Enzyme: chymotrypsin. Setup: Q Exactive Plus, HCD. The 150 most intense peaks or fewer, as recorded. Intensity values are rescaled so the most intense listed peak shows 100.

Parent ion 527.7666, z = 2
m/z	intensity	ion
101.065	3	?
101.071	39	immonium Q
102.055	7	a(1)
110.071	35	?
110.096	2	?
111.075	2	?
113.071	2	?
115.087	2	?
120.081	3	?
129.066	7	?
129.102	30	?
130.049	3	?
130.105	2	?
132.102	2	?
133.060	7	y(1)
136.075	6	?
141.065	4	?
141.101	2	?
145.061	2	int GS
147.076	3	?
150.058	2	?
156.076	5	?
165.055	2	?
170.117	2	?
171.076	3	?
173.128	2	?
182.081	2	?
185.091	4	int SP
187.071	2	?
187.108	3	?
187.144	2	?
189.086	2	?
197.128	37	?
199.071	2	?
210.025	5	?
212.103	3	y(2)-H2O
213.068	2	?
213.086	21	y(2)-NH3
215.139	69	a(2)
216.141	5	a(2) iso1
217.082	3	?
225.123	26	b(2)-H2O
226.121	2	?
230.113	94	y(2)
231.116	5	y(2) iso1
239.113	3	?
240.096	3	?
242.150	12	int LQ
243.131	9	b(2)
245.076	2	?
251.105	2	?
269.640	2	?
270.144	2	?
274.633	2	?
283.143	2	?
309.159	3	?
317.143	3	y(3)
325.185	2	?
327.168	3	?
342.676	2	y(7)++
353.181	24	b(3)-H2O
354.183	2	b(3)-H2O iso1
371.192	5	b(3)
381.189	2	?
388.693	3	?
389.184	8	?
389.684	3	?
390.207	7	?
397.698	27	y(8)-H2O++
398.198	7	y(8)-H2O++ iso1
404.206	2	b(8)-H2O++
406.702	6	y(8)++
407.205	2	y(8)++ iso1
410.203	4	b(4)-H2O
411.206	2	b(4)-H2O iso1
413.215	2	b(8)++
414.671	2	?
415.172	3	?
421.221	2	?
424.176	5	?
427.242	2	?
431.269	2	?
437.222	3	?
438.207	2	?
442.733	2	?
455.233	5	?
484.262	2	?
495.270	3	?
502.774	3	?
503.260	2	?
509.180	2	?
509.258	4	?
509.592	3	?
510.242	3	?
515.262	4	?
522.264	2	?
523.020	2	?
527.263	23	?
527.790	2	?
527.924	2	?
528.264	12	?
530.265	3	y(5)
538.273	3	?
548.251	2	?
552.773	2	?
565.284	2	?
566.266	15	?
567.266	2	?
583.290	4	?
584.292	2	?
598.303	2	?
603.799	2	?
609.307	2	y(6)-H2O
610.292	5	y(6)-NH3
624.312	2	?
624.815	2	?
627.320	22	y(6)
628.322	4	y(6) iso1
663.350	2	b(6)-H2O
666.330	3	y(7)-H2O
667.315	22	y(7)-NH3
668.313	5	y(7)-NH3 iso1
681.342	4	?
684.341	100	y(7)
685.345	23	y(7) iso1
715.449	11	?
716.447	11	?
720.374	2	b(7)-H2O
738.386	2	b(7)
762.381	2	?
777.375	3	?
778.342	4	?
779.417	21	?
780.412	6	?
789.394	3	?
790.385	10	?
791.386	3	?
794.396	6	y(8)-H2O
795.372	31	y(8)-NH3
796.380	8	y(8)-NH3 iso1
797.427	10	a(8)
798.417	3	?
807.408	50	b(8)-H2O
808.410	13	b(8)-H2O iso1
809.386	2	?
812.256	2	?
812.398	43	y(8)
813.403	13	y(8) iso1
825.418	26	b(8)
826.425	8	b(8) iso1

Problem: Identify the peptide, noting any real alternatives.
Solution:
1. ELQGPRGSPN (prob. 99%)